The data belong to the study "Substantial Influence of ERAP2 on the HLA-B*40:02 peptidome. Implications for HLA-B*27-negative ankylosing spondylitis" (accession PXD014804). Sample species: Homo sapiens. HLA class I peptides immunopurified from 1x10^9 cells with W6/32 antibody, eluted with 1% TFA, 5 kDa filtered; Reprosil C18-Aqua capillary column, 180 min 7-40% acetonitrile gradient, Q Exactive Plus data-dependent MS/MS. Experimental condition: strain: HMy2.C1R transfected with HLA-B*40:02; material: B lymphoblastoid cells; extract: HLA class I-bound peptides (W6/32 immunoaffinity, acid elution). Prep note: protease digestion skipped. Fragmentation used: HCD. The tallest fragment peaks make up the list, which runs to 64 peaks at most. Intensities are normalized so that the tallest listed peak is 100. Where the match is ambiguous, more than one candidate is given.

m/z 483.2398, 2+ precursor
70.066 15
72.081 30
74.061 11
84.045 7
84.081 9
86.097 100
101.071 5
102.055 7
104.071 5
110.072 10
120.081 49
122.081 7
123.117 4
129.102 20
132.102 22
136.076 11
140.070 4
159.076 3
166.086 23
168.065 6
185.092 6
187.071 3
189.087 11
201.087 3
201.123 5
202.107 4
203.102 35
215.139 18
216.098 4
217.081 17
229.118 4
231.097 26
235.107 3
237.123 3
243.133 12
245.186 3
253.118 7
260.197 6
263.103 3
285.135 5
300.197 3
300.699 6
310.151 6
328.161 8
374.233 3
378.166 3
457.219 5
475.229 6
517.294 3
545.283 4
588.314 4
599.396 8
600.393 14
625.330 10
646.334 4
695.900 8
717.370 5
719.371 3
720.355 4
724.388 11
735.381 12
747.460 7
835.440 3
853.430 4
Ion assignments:
328.161: y3
475.229: y4
588.314: y5
735.381: y6
231.097: b2
378.166: b3
310.151: y3-H2O
457.219: y4-H2O
717.370: y6-H2O
74.061: a1
203.102: a2
285.135: int(FH)
545.283: int(FLFH)
84.045: immonium E-H2O
86.097: immonium L/I
102.055: immonium E
110.072: immonium H
120.081: immonium F
ID: TEFLFHTA 99%
Mods: none | Formula: C46H64N10O13 | Error: -0.4 ppm | Cleavages seen: 4 of 7 | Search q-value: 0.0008 | From protein: Translocating chain-associated membrane protein 2 (TRAM2, Q15035) | Taxon: Homo sapiens | Precursor neutral mass: 964.465 Da